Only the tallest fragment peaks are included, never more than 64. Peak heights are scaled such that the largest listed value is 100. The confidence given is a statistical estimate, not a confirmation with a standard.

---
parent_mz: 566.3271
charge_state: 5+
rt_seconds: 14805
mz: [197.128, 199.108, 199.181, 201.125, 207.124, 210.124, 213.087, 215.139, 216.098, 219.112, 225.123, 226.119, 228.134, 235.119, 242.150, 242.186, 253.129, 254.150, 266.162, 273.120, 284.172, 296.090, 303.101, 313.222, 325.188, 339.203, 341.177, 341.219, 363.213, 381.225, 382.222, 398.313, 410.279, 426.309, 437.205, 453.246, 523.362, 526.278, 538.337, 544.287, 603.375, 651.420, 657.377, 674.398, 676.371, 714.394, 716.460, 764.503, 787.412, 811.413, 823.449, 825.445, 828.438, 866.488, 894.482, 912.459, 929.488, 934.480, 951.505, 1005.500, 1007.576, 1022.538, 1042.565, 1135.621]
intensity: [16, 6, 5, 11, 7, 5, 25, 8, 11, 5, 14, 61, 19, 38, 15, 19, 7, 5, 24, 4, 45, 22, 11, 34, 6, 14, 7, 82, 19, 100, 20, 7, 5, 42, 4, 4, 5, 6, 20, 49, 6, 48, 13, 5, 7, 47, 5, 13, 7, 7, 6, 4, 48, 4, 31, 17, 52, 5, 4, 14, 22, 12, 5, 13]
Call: IKAIPQLQGYLRSVFALTNGIYPHK (99%)
Modifications: none
Molecular formula: C133H211N35O33
Precursor error: +2.9 ppm
Explained intensity: 65%
Bond coverage: 14 of 24
Source protein: Large ribosomal subunit protein eL6 (RPL6, Q02878)
Protein positions: 261-285
Taxon: Homo sapiens
Measured neutral mass: 2826.599 Da
Stretches of unproven order: I1-K2, Q8-A16, H24-K25
Fragment ions: 284.172 y2 | 381.225 y3 | 544.287 y4 | 657.377 y5 | 714.394 y6 | 828.438 y7 | 929.488 y8 | 1042.565 y9 | 242.186 b2 | 313.222 b3 | 426.309 b4 | 523.362 b5 | 651.420 b6 | 764.503 b7 | 266.162 y2-H2O | 363.213 y3-H2O | 526.278 y4-H2O | 811.413 y7-NH3 | 912.459 y8-NH3 | 398.313 a4 | 197.128 internal-LT-H2O | 207.124 internal-PH-CO | 215.139 internal-LT | 216.098 internal-TN | 219.112 internal-FA | 226.119 internal-PQ | 235.119 internal-PH | 242.150 internal-QL | 273.120 internal-TNG | 339.203 internal-IPQ | 410.279 internal-KAIP

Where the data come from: Sample: Homo sapiens. Recorded for this sample: material: cell line; strain: CAOV3. Digestion protease: trypsin. The fragmentation method was HCD.